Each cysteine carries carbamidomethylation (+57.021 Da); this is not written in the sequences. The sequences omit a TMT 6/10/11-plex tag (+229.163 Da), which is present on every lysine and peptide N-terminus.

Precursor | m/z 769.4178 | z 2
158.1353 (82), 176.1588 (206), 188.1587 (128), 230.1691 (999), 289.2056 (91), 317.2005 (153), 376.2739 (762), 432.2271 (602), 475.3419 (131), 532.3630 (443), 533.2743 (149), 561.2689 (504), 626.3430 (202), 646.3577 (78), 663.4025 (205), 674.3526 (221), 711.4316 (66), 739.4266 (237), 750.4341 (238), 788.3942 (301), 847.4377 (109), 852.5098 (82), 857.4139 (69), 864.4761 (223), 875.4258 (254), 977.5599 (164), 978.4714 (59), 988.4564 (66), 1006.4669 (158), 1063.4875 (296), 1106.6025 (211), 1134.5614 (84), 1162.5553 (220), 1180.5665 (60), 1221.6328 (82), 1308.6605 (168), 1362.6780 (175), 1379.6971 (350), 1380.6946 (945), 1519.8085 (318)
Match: SDELNSMGVK [confident, 99%]
Molecular formula: C59[13C]8H114N14[15N]2O22S | Calculated monoisotopic mass: 1536.8223 Da | Cleavages seen: 9 of 9 | Species: Nematostella vectensis | Neutral mass: 1536.821 Da
What each peak is: cleaved tag 230.1691; a1 289.2056; b1 317.2005; y1 376.2739; b2 432.2271; y2 475.3419; y3 532.3630; a3 533.2743; b3 561.2689; a4 646.3577; y4 663.4025; b4 674.3526; y5 750.4341; b5 788.3942; b6-H2O 857.4139; y6 864.4761; b6 875.4258; y7 977.5599; a7 978.4714; b7-H2O 988.4564; b7 1006.4669; b8 1063.4875; y8 1106.6025; a9 1134.5614; b9 1162.5553; y9 1221.6328

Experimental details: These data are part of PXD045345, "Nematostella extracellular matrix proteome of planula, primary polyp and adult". Sample: Nematostella vectensis. Enzyme: trypsin. Instrument = Q Exactive.